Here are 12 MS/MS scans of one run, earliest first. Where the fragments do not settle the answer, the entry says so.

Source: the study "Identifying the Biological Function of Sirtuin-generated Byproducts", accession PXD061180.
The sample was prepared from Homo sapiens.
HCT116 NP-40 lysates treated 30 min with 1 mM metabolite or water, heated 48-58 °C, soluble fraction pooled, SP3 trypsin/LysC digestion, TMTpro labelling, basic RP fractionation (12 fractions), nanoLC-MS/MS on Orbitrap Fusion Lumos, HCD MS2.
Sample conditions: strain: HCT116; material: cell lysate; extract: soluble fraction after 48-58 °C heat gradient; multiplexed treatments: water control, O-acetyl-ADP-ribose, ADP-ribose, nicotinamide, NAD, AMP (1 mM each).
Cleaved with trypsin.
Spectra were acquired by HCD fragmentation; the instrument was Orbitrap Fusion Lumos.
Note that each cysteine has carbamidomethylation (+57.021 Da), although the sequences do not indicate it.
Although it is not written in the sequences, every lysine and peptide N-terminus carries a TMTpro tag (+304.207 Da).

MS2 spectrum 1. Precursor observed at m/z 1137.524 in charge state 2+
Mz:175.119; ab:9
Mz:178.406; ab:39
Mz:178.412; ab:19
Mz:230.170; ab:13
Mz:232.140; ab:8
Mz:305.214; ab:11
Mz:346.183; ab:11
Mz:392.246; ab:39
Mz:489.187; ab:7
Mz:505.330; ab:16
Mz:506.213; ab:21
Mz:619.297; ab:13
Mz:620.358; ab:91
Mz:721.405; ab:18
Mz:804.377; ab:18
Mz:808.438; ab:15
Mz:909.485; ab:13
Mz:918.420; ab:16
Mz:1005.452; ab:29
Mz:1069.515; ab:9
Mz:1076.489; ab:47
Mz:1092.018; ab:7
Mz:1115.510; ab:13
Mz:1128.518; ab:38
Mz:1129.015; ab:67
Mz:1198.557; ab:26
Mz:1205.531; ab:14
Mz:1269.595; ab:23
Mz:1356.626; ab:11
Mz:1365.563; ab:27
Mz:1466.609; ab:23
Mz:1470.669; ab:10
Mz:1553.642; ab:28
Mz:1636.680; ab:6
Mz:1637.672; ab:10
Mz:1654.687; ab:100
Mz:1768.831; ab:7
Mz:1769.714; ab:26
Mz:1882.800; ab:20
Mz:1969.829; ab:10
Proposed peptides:
* SLDTSTCEASNGQICNGR (prob. 0.99)
Mods: only the fixed ones | Bond coverage: 16 of 17 | Source protein: Integrin beta-1 (ITGB1, P05556) | Residues the ladder does not order: G12-Q13
Peak labels: 1654.687 -> y15; 620.358 -> b3; 1129.015 -> parent-NH3²⁺; 1076.489 -> y10; 392.246 -> b1; 1128.518 -> parent-H2O²⁺; 1005.452 -> y9; 1553.642 -> y14; 1365.563 -> y12; 1769.714 -> y16; 1198.557 -> b8; 1269.595 -> b9; 1466.609 -> y13; 506.213 -> y4; 1882.800 -> y17; 721.405 -> b4; 804.377 -> y7; 505.330 -> b2; 918.420 -> y8; 808.438 -> b5; 1205.531 -> y11; 619.297 -> y5; 909.485 -> b6; 305.214 -> cleaved tag; 346.183 -> y3; 1356.626 -> b10; 1470.669 -> b11; 1637.672 -> y15-NH3; 175.119 -> y1; 1069.515 -> b7; 232.140 -> y2; 1768.831 -> b14; 489.187 -> y4-NH3; 1636.680 -> y15-H2O

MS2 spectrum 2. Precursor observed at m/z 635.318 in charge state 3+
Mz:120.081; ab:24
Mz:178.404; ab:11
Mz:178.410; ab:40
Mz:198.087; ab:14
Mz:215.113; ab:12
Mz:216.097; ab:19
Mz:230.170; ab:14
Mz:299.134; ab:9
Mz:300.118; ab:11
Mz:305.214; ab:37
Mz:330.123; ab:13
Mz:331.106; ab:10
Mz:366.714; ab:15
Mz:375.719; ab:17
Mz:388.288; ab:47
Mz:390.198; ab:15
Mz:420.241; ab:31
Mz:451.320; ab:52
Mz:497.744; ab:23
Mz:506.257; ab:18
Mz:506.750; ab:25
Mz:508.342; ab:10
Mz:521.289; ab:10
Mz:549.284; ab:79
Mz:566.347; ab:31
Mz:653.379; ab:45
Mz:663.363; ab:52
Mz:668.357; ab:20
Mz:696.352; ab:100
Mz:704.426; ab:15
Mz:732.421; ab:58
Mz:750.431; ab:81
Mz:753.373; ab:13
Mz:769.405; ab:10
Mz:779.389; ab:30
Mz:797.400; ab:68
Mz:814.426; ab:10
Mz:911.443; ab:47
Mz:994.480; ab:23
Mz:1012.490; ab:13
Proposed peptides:
* DEFTNT[-18.0106]CPSDK (prob. 0.70)
* DEFTNTCPS[-18.0106]DK (prob. 0.10)
* other (prob. 0.20)
The site of the modification is ambiguous.
Peak labels, assuming the first: 696.352 -> b3; 750.431 -> y4; 549.284 -> b2; 797.400 -> b4; 732.421 -> y4-H2O; 451.320 -> y1; 911.443 -> b5; 653.379 -> y3; 305.214 -> cleaved tag; 420.241 -> b1; 566.347 -> y2; 779.389 -> b4-H2O; 120.081 -> F immonium; 994.480 -> b6; 668.357 -> a3; 216.097 -> int. TN; 375.719 -> y4²⁺; 366.714 -> y4-H2O²⁺; 198.087 -> int. NT[-18.0106]; 300.118 -> int. PSD; 769.405 -> a4; 521.289 -> a2; 299.134 -> int. TNT[-18.0106]

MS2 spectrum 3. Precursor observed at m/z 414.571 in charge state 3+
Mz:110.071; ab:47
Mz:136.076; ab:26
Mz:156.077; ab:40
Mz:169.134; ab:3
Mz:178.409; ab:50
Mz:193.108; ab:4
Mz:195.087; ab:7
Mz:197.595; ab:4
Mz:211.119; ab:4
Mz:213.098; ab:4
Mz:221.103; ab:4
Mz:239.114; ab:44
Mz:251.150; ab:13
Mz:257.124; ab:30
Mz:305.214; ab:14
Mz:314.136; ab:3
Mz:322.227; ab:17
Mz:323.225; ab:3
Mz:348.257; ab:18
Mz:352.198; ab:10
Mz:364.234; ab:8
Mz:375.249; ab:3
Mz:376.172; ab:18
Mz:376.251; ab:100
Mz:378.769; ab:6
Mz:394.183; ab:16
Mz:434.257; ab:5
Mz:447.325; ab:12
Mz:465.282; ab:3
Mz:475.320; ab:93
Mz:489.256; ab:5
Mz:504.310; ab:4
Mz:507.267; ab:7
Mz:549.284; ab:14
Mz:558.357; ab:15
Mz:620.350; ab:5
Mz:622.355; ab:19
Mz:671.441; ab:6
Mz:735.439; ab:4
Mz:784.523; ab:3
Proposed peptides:
* AVM[+15.9949]LLHTH (prob. 0.99)
Mods: oxidation on M3 | Bond coverage: 7 of 7 | Source protein: Stalled ribosome sensor GCN1 (GCN1, Q92616) | Residues the ladder does not order: none
Peak labels: 376.251 -> b1; 475.320 -> b2; 110.071 -> H immonium; 239.114 -> y2-H2O; 156.077 -> y1; 257.124 -> y2; 622.355 -> b3; 376.172 -> y3-H2O; 348.257 -> a1; 394.183 -> y3; 558.357 -> b3-CH4SO; 305.214 -> cleaved tag; 251.150 -> int. LH; 447.325 -> a2; 352.198 -> int. LHT; 364.234 -> int. LLH; 507.267 -> y4; 671.441 -> b4-CH4SO; 620.350 -> y5; 489.256 -> y4-H2O; 197.595 -> y3²⁺; 735.439 -> b4; 784.523 -> b5-CH4SO; 465.282 -> int. LLHT

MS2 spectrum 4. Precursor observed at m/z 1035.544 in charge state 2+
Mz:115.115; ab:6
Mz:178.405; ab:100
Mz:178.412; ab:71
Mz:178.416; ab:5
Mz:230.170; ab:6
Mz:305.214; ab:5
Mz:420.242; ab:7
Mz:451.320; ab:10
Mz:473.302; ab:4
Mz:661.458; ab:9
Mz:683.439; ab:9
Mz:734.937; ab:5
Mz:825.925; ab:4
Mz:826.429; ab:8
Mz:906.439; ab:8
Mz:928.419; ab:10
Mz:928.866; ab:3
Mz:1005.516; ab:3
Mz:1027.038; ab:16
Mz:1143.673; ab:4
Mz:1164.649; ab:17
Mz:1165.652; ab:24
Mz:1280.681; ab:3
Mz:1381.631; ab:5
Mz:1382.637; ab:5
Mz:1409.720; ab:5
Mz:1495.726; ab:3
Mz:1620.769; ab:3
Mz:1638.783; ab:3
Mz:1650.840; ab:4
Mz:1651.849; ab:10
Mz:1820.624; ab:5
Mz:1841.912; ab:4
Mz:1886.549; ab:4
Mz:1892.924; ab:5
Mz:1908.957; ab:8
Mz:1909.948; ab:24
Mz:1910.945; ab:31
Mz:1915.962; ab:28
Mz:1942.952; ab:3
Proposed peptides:
* DLEEDHACIPIK plus a sodium ion in place of a proton (+21.982 Da), site not determined (prob. 0.40)
* other (prob. 0.60)
Peak labels: 1027.038 -> parent-NH3²⁺; 451.320 -> y1; 928.419 -> b5; 661.458 -> y3; 420.242 -> b1; 305.214 -> cleaved tag; 825.925 -> y11²⁺; 1650.840 -> y11

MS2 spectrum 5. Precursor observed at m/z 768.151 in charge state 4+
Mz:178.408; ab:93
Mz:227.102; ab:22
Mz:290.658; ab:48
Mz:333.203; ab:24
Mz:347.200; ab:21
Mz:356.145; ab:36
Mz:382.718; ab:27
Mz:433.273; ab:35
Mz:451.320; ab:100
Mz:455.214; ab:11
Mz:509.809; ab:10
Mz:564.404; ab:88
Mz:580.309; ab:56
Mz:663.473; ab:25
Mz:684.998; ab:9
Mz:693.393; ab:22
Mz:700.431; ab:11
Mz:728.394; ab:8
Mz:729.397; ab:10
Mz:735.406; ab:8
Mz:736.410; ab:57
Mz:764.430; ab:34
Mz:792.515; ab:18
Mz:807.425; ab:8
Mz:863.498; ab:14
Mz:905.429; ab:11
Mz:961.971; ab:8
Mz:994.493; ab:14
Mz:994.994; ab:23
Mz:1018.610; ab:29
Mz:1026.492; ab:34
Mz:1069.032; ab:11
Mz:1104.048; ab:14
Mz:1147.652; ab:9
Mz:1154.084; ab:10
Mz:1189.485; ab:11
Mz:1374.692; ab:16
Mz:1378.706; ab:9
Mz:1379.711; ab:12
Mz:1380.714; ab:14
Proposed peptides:
* QM[+15.9949]IAVADEN[+0.9840]QNHHLEPEEVLK (prob. 0.45)
* QM[+15.9949]IAVADENQN[+0.9840]HHLEPEEVLK (prob. 0.40)
* QM[+15.9949]IAVADENQ[+0.9840]NHHLEPEEVLK (prob. 0.10)
The site of the modification is ambiguous.
Source protein: 45 kDa calcium-binding protein (SDF4, Q9BRK5)
Peak labels, assuming the first: 451.320 -> y1; 564.404 -> y2; 580.309 -> b2; 356.145 -> int. EPE; 433.273 -> b1; 764.430 -> b4; 1026.492 -> b15²⁺; 1018.610 -> y6; 663.473 -> y3; 227.102 -> int. EP; 693.393 -> b3; 792.515 -> y4; 863.498 -> b5; 1104.048 -> y16²⁺; 700.431 -> b4-CH4SO; 455.214 -> int. PEEV; 905.429 -> b13²⁺; 509.809 -> y6²⁺; 1147.652 -> y7; 961.971 -> b14²⁺

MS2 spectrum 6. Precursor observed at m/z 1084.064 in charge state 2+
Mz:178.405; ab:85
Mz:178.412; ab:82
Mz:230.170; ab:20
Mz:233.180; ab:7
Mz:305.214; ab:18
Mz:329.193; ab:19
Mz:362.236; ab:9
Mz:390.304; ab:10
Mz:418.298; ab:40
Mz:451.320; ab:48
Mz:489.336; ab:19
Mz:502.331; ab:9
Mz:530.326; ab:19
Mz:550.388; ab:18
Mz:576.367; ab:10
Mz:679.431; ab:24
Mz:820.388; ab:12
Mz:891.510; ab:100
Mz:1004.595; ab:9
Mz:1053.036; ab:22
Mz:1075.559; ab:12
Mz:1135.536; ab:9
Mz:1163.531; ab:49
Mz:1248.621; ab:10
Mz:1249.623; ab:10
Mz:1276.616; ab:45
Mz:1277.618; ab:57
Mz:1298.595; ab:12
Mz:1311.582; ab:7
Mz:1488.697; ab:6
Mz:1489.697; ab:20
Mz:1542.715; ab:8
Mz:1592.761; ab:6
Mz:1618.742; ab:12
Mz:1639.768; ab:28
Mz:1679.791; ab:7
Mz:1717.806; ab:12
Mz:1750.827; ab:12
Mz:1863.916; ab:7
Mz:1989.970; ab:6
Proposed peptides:
* LASGCD[-18.0106]GSEIPDEVK (prob. 0.40)
* LASGCDGS[-18.0106]EIPDEVK (prob. 0.25)
* LASGCDGSE[-18.0106]IPDEVK (prob. 0.20)
* other (prob. 0.15)
The site of the modification is ambiguous.
Source protein: STE20/SPS1-related proline-alanine-rich protein kinase (STK39, Q9UEW8)
Peak labels, assuming the first: 891.510 -> y5; 1277.618 -> b10 13C; 1163.531 -> b9; 451.320 -> y1; 1276.616 -> b10; 418.298 -> b1; 679.431 -> y3; 489.336 -> b2; 550.388 -> y2; 305.214 -> cleaved tag; 1075.559 -> parent-NH3²⁺; 390.304 -> a1; 1249.623 -> a10 13C; 576.367 -> b3; 1248.621 -> a10; 1004.595 -> y6; 1135.536 -> a9; 1488.697 -> b12

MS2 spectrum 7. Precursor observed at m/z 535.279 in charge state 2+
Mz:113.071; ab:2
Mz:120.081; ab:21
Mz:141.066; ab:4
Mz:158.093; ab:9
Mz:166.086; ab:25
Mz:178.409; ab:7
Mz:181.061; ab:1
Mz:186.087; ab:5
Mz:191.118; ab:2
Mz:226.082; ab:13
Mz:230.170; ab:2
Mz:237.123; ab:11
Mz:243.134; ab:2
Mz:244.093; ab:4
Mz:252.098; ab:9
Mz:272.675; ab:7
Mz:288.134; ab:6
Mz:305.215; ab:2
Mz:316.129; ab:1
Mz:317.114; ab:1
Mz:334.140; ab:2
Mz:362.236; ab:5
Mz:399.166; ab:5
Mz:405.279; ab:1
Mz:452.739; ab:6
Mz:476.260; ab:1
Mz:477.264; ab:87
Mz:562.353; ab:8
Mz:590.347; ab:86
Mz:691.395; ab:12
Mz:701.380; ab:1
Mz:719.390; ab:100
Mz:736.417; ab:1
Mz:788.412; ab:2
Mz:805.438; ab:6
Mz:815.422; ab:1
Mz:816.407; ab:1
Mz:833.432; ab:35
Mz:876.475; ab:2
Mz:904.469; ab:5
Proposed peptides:
* GDLENAF (prob. 0.99)
Mods: only the fixed ones | Bond coverage: 6 of 6 | Residues the ladder does not order: none
Peak labels: 719.390 -> b4; 477.264 -> b2; 590.347 -> b3; 833.432 -> b5; 166.086 -> y1; 120.081 -> F immonium; 226.082 -> int. EN-H2O; 691.395 -> a4; 237.123 -> y2; 158.093 -> int. NA-CO; 562.353 -> a3; 805.438 -> a5; 186.087 -> int. NA; 362.236 -> b1; 904.469 -> b6; 244.093 -> int. EN; 243.134 -> int. LE; 876.475 -> a6; 305.215 -> cleaved tag; 334.140 -> y3-NH3; 816.407 -> b5-NH3; 701.380 -> b4-H2O; 815.422 -> b5-H2O

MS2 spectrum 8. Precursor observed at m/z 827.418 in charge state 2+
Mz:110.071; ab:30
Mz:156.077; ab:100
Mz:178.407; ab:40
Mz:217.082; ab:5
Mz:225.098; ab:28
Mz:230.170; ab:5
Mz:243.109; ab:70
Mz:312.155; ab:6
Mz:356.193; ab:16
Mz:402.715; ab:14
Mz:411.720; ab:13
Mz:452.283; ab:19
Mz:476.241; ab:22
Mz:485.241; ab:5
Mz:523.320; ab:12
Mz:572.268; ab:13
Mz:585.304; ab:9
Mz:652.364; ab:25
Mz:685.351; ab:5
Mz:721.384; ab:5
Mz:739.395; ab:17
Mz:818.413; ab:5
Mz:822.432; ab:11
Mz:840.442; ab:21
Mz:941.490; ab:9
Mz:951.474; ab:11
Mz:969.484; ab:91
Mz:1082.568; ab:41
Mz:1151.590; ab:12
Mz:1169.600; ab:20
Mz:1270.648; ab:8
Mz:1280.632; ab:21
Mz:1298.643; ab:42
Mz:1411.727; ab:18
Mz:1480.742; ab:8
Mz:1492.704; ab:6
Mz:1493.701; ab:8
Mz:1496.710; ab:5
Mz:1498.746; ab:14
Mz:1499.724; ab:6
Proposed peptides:
* FAESTEISELSH (prob. 0.99)
Mods: only the fixed ones | Bond coverage: 11 of 11 | Source protein: Thioredoxin domain-containing protein 12 (TXNDC12, O95881) | Residues the ladder does not order: none
Peak labels: 156.077 -> y1; 969.484 -> b6; 243.109 -> y2; 1298.643 -> b9; 1082.568 -> b7; 110.071 -> H immonium; 225.098 -> y2-H2O; 652.364 -> b3; 840.442 -> b5; 1280.632 -> b9-H2O; 1169.600 -> b8; 452.283 -> b1; 1411.727 -> b10; 739.395 -> b4; 356.193 -> y3; 572.268 -> y5; 523.320 -> b2; 1151.590 -> b8-H2O; 822.432 -> b5-H2O; 951.474 -> b6-H2O; 941.490 -> a6; 1480.742 -> b11-H2O; 1270.648 -> a9; 685.351 -> y6; 818.413 -> parent-H2O²⁺; 721.384 -> b4-H2O; 217.082 -> int. ES

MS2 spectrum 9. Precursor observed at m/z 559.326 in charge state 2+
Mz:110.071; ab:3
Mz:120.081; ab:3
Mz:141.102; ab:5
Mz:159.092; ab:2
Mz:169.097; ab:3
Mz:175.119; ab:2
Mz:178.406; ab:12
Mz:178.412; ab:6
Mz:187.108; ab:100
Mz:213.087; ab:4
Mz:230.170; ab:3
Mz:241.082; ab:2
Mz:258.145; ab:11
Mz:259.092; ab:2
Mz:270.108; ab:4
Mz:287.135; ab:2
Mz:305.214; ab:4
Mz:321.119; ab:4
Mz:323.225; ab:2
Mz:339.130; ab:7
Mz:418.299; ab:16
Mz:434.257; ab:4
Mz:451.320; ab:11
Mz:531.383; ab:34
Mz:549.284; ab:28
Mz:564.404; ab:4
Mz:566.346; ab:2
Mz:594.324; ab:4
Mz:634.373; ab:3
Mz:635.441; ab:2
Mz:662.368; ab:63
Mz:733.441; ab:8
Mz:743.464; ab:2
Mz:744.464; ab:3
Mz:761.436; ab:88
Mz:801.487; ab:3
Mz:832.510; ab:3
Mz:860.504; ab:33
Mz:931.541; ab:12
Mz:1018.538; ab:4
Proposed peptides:
* EDLVVAPA (prob. 0.99)
Mods: only the fixed ones | Bond coverage: 6 of 7 | Source protein: Inosine-5'-monophosphate dehydrogenase 2 (IMPDH2, P12268) | Residues the ladder does not order: P7-A8
Peak labels: 187.108 -> y2; 761.436 -> b4; 662.368 -> b3; 860.504 -> b5; 549.284 -> b2; 931.541 -> b6; 258.145 -> y3; 733.441 -> a4; 305.214 -> cleaved tag; 434.257 -> b1; 634.373 -> a3; 169.097 -> y2-H2O; 832.510 -> a5

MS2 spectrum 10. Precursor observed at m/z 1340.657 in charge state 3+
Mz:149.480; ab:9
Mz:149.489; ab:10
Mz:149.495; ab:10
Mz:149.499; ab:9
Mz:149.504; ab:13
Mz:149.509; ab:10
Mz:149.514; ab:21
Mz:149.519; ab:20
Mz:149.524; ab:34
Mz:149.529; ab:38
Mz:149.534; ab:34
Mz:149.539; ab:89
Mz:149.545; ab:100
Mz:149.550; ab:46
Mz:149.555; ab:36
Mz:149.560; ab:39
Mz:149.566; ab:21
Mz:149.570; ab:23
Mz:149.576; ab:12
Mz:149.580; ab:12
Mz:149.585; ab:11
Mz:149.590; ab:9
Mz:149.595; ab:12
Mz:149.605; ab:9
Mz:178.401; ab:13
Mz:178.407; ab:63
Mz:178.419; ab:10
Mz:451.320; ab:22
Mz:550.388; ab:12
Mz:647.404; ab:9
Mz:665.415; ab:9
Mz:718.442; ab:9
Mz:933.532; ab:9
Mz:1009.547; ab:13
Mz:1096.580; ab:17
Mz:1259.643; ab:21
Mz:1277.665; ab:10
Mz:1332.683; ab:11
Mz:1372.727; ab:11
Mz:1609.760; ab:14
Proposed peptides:
* ITQASQSQESEDYSQPSTSSSIIYSSQEDVK with an M+2 precursor (prob. 0.85)
* other (prob. 0.15)
Mods: only the fixed ones | Bond coverage: 11 of 30 | Source protein: E3 ubiquitin-protein ligase Mdm2 (MDM2, Q00987) | Residues the ladder does not order: I1-Q3, S5-Q6, S7-E9, S10-I22, S26-E28
Peak labels: 451.320 -> y1; 1259.643 -> y8; 1096.580 -> y7; 1009.547 -> y6; 550.388 -> y2; 1372.727 -> y9; 1277.665 -> b9; 933.532 -> b6; 665.415 -> y3; 718.442 -> b4; 647.404 -> b3

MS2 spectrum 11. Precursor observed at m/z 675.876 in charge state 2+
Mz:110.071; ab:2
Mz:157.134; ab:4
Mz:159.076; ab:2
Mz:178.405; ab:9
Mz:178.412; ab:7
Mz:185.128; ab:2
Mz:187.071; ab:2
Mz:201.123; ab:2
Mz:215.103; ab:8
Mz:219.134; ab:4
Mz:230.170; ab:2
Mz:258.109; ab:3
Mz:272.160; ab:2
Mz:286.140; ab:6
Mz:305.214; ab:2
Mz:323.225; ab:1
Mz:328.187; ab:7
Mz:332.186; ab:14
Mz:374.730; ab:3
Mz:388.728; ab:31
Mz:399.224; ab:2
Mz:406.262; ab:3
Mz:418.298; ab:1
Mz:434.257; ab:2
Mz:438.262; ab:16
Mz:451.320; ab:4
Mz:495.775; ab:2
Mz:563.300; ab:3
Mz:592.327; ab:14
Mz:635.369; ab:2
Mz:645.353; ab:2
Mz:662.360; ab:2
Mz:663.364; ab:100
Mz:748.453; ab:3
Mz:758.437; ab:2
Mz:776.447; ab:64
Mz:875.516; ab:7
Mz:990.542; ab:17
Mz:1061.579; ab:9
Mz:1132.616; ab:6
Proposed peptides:
* TGEAIVDAALS (prob. 0.99)
Mods: only the fixed ones | Bond coverage: 8 of 10 | Source protein: Protein disulfide-isomerase A6 (PDIA6, Q15084) | Residues the ladder does not order: G2-E3, L10-S11
Peak labels: 663.364 -> b4; 776.447 -> b5; 990.542 -> b7; 592.327 -> b3; 1061.579 -> b8; 215.103 -> int. VD; 328.187 -> int. IVD; 875.516 -> b6; 286.140 -> int. VDA; 1132.616 -> b9; 219.134 -> y2; 157.134 -> int. AI-CO; 258.109 -> int. GEA; 748.453 -> a5; 406.262 -> b1; 159.076 -> int. GE-CO; 399.224 -> int. AIVD; 187.071 -> int. GE; 201.123 -> y2-H2O; 758.437 -> b5-H2O; 185.128 -> int. AI; 645.353 -> b4-H2O; 635.369 -> a4; 305.214 -> cleaved tag; 272.160 -> y3-H2O

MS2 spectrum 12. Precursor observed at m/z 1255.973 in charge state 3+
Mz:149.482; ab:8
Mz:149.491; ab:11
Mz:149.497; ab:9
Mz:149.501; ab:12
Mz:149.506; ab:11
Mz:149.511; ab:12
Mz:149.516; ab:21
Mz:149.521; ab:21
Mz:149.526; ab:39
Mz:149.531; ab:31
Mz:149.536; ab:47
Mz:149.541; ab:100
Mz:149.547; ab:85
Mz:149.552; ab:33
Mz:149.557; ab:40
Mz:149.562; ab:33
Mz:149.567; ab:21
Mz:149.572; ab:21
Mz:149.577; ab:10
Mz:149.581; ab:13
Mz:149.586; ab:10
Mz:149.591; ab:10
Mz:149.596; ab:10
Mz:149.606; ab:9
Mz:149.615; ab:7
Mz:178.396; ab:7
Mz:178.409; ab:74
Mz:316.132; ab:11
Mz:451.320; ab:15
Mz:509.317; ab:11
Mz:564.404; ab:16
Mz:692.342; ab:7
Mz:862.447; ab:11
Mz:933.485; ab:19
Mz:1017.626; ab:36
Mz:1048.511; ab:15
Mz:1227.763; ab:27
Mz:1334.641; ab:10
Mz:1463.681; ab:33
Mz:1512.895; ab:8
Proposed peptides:
* EEEGLAN[+0.9840]GSAAEPAM[+15.9949]PNTYGVEPLPQEVLK (prob. 0.85)
* other (prob. 0.15)
Mods: deamidation on N7 and oxidation on M15 | Bond coverage: 11 of 29 | Source protein: DNA replication licensing factor MCM2 (MCM2, P49736) | Residues the ladder does not order: E1-E3, G4-L5, G8-A11, P13-Y19, G20-E22, P23-L24, P25-V28
Peak labels: 1017.626 -> y6; 1463.681 -> b12; 1227.763 -> y8; 933.485 -> b6; 564.404 -> y2; 451.320 -> y1; 1048.511 -> b7; 862.447 -> b5; 316.132 -> int. PAM[+15.9949]; 509.317 -> y6²⁺; 1334.641 -> b11; 1512.895 -> y11; 692.342 -> b3